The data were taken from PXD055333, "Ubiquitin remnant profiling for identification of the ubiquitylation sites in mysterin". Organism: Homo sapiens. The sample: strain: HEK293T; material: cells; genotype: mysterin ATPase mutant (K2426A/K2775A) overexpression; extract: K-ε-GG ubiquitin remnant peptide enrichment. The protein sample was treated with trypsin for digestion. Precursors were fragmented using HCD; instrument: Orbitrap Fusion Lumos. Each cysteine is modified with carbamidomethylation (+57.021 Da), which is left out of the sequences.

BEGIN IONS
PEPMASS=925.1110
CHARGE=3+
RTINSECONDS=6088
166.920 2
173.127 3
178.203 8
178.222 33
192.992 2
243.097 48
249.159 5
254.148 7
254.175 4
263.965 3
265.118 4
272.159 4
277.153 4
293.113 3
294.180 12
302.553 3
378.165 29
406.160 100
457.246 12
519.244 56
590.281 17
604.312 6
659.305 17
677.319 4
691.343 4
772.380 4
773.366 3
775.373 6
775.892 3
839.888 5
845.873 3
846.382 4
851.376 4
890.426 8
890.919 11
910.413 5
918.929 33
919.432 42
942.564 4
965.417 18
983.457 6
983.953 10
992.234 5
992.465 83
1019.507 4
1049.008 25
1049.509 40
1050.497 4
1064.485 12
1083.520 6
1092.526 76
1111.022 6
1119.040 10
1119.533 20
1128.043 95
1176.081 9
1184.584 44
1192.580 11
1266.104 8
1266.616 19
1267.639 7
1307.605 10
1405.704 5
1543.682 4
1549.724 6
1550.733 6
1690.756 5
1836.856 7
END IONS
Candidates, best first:
1. [Acetyl]-AEYLASIFGTEK[GG]DKVNCSFYFK (confident, 99%)
Modifications: acetylation on the N-terminus and a diglycine remnant of ubiquitin on K12 | Calculated mass: 2772.3105 Da | Mass error: +0.2 ppm | Intensity explained: 86% | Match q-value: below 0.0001 | Neutral mass: 2772.311 Da
Marked peaks: {"b3": 406.16, "y18++": 1128.04, "y15++": 992.47, "y17++": 1092.53, "b4": 519.24, "b2": 243.10, "y19++": 1184.58, "p-NH3+++": 919.43, "y16++ isotope": 1049.51, "y14++": 918.93, "a3": 378.17, "y16++": 1049.01, "y18-NH3++": 1119.53, "y20++ isotope": 1266.62, "y7": 965.42, "b6-H2O": 659.31, "b5": 590.28, "y2": 294.18, "y8": 1064.49, "y3": 457.25, "y9": 1192.58, "y10": 1307.61, "y18-H2O++": 1119.04, "y15-NH3++": 983.95, "y19-NH3++": 1176.08, "y20++": 1266.10, "y13++": 890.43, "y14": 1836.86, "int LAS-H2O": 254.15, "y17-H2O++": 1083.52, "y11++": 775.37, "y4": 604.31, "y15-H2O++": 983.46, "y14-NH3++": 910.41, "int LAS": 272.16, "y2-NH3": 277.15, "b7-H2O": 772.38, "y6": 851.38, "int EY-CO": 265.12, "y5": 691.34, "b6": 677.32, "int EY": 293.11}